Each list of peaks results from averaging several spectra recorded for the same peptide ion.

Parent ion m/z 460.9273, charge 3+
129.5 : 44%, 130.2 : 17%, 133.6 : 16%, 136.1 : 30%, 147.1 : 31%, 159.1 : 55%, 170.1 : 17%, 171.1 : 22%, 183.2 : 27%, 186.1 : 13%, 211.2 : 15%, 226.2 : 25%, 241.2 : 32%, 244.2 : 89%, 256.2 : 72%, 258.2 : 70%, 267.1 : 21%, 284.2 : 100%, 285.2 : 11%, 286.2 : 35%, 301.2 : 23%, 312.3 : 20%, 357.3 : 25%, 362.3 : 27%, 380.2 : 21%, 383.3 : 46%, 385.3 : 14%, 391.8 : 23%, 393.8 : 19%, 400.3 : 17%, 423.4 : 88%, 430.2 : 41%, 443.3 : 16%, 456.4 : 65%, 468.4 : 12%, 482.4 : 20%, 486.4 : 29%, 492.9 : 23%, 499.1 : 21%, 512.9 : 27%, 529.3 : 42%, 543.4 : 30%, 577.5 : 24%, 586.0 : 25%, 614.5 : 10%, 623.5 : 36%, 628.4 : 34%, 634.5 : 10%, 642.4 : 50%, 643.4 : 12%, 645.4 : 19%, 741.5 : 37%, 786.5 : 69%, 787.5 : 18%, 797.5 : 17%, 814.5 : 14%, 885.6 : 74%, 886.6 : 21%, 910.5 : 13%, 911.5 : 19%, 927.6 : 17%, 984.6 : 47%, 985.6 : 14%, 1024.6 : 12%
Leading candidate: LPWVVYHELPK - very high
Theoretical neutral mass: 1379.7602 Da | Matched intensity: 44% | Backbone bonds with an ion: 10 of 10 | Residues whose order the peaks leave open: none
What each peak is:
147.1: y1
244.2: y2
357.3: y3
486.4: y4
623.5: y5
312.3: y5(2+)
786.5: y6
393.8: y6(2+)
885.6: y7
443.3: y7(2+)
984.6: y8
492.9: y8(2+)
586.0: y9(2+)
634.5: y10(2+)
423.4: y10(3+)
211.2: b2
1024.6: b8
512.9: b8(2+)
130.2: y1-17
226.2: y2-18
183.2: a2
468.4: y4-18 or a4
136.1: immonium Y
159.1: immonium W
787.5: y6 13C
886.6: y7 13C
985.6: y8 13C

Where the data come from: The sample originates from Zea mays. The method of fragmentation was HCD. Expect fragment mass errors of up to 0.5 m/z.